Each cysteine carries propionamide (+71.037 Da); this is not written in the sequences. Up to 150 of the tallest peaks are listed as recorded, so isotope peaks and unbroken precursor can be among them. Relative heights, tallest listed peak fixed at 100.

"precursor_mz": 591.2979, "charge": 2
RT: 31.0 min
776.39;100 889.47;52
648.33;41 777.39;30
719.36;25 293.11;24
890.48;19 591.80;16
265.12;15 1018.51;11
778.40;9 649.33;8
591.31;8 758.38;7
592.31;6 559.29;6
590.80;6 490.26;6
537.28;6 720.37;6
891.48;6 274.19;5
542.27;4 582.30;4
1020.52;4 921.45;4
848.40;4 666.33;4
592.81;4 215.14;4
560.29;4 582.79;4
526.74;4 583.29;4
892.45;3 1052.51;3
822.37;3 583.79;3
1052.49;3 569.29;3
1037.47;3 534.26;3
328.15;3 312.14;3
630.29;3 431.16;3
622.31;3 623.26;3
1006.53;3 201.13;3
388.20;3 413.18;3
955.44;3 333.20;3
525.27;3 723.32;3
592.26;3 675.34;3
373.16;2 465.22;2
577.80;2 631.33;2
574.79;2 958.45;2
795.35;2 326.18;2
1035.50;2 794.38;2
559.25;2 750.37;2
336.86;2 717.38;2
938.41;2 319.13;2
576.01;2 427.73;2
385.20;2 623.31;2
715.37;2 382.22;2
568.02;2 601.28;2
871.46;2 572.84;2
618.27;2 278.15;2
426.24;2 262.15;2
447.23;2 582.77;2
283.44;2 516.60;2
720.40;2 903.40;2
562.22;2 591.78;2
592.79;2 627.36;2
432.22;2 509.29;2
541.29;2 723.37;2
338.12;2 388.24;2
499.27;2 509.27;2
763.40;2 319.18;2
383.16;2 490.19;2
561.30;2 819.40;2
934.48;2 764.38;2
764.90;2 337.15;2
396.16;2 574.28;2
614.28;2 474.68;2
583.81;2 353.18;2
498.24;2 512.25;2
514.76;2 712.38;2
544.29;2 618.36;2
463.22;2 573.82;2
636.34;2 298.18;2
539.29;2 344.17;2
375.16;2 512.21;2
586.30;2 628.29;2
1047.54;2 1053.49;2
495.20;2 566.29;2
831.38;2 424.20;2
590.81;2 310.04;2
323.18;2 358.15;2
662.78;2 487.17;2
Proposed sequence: YEIGAGTSEVR
Probability correct: 99%
Modifications: none; Calculated monoisotopic mass: 1180.5724 Da; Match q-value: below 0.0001; Protein: Isovaleryl-CoA dehydrogenase, mitochondrial (IVD, P26440); Residues: 403-413
Assigned peaks: y8 at 776.39 | y9 at 889.47 | y6 at 648.33 | y8 isotope at 777.39 | y7 at 719.36 | b2 at 293.11 | y9 isotope at 890.48 | a2 at 265.12 | y10 at 1018.51 | y8 2nd isotope at 778.40 | y8-H2O at 758.38 | y4 at 490.26 | y7 isotope at 720.37 | y9 2nd isotope at 891.48 | y2 at 274.19 | precursor-H2O++ at 582.30 | precursor-NH3++ at 582.79 | precursor-NH3++ isotope at 583.29 | precursor-NH3++ 2nd isotope at 583.79 | b5 at 534.26 | y9-H2O at 871.46 | y5-NH3 at 574.28 | b4 at 463.22

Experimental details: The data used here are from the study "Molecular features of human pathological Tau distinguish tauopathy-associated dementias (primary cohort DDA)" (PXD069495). Sampled organism(s): Homo sapiens. Sample conditions: material: cerebral cortex; clinical group: chronic traumatic encephalopathy; extract: sarkosyl-insoluble fraction. The protease used was trypsin. Acquisition instrument: timsTOF Pro.